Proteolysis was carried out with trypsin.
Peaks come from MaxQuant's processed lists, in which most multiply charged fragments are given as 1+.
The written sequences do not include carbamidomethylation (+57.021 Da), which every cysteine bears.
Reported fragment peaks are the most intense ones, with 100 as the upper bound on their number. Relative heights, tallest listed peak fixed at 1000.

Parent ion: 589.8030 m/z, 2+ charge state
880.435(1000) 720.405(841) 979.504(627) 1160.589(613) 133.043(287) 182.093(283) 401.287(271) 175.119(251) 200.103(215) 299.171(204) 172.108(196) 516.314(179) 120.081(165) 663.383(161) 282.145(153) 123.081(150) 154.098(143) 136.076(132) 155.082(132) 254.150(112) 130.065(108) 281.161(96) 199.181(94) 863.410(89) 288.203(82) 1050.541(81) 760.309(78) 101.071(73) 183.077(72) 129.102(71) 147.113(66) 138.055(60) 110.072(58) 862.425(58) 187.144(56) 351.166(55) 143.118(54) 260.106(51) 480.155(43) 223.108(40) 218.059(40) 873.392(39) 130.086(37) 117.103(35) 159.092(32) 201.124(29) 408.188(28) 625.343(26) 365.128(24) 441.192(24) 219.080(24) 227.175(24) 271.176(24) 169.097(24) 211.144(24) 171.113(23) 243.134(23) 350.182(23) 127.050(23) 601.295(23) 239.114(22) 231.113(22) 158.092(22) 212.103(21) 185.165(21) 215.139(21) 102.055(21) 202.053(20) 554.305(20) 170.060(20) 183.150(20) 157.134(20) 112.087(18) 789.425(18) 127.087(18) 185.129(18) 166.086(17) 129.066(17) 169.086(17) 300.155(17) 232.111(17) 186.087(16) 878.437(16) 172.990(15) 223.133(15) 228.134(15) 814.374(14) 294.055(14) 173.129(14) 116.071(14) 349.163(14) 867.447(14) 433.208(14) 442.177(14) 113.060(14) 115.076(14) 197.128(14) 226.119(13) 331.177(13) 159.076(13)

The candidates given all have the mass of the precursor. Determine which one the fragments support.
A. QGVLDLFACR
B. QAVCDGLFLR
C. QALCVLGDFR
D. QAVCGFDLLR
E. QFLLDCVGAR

D: QAVCGFDLLR. The counts of b and y ions that match are 3 for A, 8 for B, 4 for C, 11 for D and 2 for E.

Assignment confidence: high, 99%
Peaks accounted for:
880.435 y7
720.405 y6
979.504 y8
133.043 Imm-C(cam)
182.093 b2-H2O
401.287 y3
175.119 y1
200.103 b2
299.171 b3
172.108 a2
516.314 y4
120.081 Imm-F
663.383 y5
282.145 b3-NH3
281.161 b3-H2O
199.181 int. LL-CO
863.410 y7-NH3
288.203 y2
1050.541 y9
760.309 b7-H2O
101.071 a1
183.077 b2-NH3
862.425 y7-H2O
143.118 int. AV-CO
260.106 int. VC
480.155 int. CGFD
218.059 int. CG
873.392 b8-H2O
365.128 int. CGF
441.192 b4-H2O
227.175 int. LL
271.176 a3
171.113 int. AV
158.092 y1-NH3
112.087 Imm-R-NH3
232.111 int. VC-CO
433.208 int. GFDL
442.177 b4-NH3